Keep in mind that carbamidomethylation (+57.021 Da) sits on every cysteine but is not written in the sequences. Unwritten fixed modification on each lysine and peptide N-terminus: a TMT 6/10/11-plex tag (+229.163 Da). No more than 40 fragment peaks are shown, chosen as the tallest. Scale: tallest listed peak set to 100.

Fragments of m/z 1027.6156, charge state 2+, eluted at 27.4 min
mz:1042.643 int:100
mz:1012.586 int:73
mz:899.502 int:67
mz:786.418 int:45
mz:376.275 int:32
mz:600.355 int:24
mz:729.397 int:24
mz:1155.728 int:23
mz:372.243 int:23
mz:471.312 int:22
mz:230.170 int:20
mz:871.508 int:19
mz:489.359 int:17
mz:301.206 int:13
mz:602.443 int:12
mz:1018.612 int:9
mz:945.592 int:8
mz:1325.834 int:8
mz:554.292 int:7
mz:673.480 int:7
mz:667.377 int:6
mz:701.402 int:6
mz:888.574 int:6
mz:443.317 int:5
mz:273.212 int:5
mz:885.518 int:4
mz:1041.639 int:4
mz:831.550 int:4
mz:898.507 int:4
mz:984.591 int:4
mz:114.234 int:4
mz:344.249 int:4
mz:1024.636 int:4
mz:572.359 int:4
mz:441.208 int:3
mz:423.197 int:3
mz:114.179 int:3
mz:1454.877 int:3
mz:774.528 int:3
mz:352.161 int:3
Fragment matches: {"230.17": "cleaved tag", "273.21": "a1", "301.21": "b1", "344.25": "a2", "372.24": "b2", "376.28": "y1", "441.21": "int(PGGGTA)", "443.32": "a3", "471.31": "b3", "489.36": "y2", "572.36": "a4", "600.36": "b4", "602.44": "y3", "673.48": "y4", "701.40": "a5", "729.40": "b5", "774.53": "y5", "786.42": "b6", "831.55": "y6", "871.51": "a7", "888.57": "y7", "899.50": "b7", "945.59": "y8", "984.59": "a8", "1012.59": "b8", "1018.61": "parent-H2O 2+", "1024.64": "y9-H2O", "1042.64": "y9", "1155.73": "y10", "1325.83": "y12", "1454.88": "y13"}
Shortlist:
1) AAVEEGILPGGGTALIK 0.99
PTMs: only the fixed ones; Monoisotopic mass: 2053.2189 Da; Mass error: -1.1 ppm; Bond coverage: 16 of 16; Protein's organism: Chaetomium thermophilum; Precursor neutral mass: 2053.217 Da

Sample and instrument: Sample organism: Thermochaetoides thermophila. Recorded for this sample: strain: CGMCC 3.17990; material: mycelium; medium: CCM medium; time: 3 days growth; temperature: 30, 50 and 55 °C mixed in one TMT set; fraction: 5. Cleavage enzyme: trypsin. Which instrument and fragmentation? Q Exactive Plus and HCD.